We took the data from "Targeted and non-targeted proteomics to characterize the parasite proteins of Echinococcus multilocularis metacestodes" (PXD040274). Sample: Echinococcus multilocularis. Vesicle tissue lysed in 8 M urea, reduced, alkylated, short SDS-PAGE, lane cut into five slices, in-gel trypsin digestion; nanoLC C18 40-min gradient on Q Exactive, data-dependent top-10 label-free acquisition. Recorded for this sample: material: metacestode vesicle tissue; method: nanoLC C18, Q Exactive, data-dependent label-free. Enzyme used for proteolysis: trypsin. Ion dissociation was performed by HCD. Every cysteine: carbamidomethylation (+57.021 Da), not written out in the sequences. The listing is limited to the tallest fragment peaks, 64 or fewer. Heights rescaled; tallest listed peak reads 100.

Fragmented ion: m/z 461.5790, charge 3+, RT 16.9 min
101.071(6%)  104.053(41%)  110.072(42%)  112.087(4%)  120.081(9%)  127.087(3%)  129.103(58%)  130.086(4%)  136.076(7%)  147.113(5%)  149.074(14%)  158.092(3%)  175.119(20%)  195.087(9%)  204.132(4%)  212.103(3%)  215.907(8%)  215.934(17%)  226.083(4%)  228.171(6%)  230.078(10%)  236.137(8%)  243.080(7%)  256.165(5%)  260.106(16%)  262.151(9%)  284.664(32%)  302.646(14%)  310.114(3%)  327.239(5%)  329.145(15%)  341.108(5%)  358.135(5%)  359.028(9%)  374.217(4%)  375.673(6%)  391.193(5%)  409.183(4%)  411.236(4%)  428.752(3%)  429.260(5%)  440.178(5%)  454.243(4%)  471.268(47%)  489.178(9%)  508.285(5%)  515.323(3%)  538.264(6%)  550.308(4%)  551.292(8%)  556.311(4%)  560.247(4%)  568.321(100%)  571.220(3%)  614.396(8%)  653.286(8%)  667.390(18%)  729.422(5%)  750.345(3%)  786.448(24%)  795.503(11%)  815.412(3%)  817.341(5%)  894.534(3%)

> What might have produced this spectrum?
MQNDVKVPPAQR (very strong, 99%)

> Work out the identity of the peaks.
101.071	immonium Q
104.053	immonium M
112.087	immonium R-17
158.092	y1-17
175.119	y1
228.171	int. VK
230.078	int. ND
236.137	y4^2
243.080	b2-17
260.106	b2
284.664	y5^2
327.239	int. VKV
329.145	int. NDV
358.135	int. QND
374.217	y3
454.243	y4-17
471.268	y4
489.178	b4
551.292	y5-17
568.321	y5
571.220	b5-17
667.390	y6
815.412	b7
Apparently also in the isolation window: HGDVLLNR, charge 2, m/z 462.26; its peaks: b2 195.087, b3 310.114, b4 409.183, y5 614.396, y6 729.422, y7 786.448